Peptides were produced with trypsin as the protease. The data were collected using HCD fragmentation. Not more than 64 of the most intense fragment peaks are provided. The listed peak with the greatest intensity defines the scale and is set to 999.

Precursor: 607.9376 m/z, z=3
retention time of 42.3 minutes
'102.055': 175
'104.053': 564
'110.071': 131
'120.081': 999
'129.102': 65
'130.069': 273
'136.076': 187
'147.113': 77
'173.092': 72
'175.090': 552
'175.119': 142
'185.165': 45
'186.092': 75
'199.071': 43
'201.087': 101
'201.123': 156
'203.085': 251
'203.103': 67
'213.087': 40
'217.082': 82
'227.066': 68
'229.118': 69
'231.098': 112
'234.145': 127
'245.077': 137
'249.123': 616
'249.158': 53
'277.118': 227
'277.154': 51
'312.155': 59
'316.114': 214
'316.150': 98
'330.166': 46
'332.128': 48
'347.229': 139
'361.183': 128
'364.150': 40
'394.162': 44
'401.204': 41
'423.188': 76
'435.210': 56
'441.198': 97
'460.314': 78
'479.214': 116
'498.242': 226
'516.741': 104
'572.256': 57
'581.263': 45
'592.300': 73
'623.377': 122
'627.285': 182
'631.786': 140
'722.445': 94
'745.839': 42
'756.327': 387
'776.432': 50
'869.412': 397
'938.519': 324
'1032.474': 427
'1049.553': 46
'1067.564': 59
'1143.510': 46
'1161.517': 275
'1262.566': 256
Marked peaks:
y1 +R 175.119
y3 +GE 361.183
y4 +H 498.242
y5 +E 627.285
y6 +E 756.327
y7 +L 869.412
y7 2+ 435.210
y8 +Y 1032.474
y8 2+ 516.741
y9 +E 1161.517
y9 2+ 581.263
y10 +T 1262.566
y10 2+ 631.786
y12 2+ +DL 745.839
b2 +MA 203.085
b3 +E 332.128
y9-H2O 1143.510
y9-H2O 2+ 572.256
a2 175.090
internal-AE-CO 173.092
internal-AE 201.087
internal-DL-CO 201.123
internal-TE-CO 203.103
internal-TE-H2O 213.087
internal-ED-CO 217.082
internal-ED-H2O 227.066
internal-DL 229.118
internal-TE 231.098
internal-ED 245.077
internal-YL-CO 249.158
internal-YL 277.154
internal-DLT-H2O 312.155
internal-AED 316.114
internal-DLT 330.166
internal-TEY 394.162
imm E 102.055
imm M 104.053
imm H 110.071
imm Y 136.076
Possible peptides:
1. MAEDLTEYLEEHGER - 0.99
PTMs: none
Calculated mass: 1820.7887 Da
Precursor mass error: +1.2 ppm
Backbone bonds with an ion: 11 of 14
Precursor neutral mass: 1820.791 Da
Residues the ladder does not order: M1-A2, D4-L5, G13-E14
Likely co-fragmented peptide: FESEVYILSK, charge 2, m/z 607.82; its peaks: y1 147.113, y2 234.145, b2 277.118, y3 347.229, b3 364.150, y4 460.314, y5 623.377, y6 722.445, y8 938.519, y9 1067.564